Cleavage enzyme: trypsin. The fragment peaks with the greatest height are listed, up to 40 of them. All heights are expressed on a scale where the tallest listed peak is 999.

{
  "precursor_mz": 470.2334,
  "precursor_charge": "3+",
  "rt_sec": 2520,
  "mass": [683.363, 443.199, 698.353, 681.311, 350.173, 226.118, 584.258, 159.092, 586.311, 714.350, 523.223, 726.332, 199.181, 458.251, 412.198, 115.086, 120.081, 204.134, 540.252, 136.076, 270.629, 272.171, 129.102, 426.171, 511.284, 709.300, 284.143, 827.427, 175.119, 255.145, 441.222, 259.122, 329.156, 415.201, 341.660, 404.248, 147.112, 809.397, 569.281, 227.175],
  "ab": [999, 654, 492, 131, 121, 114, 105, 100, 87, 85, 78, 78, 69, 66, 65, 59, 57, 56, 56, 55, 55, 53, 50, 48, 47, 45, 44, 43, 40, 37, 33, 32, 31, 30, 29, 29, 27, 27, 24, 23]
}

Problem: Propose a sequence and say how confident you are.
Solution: GRDNPWPQWPR
Match confidence: 0.99
Other possibilities: none in contention

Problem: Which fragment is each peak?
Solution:
ion	m/z
y5	683.363
b4	443.199
int. PQ	226.118
Imm-W	159.092
y4	586.311
b5-NH3	523.223
b6	726.332
y3	458.251
b7^2	412.198
b5	540.252
b5^2	270.629
y2	272.171
b4-NH3	426.171
b6-NH3	709.300
y1	175.119
y2-NH3	255.145
y3-NH3	441.222
b3	329.156
y4-NH3	569.281

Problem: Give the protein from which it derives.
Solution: Glutamate synthase [NADH] (SMACR_02431, A0A8S8ZNE8), residues 1936 to 1946.

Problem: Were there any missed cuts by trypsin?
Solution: The missed-cleavage count is 1, with no cut after R2.

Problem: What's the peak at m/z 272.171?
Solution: m/z 272.171 is labelled y2, which refers to the last 2 residues (PR), charge 1+.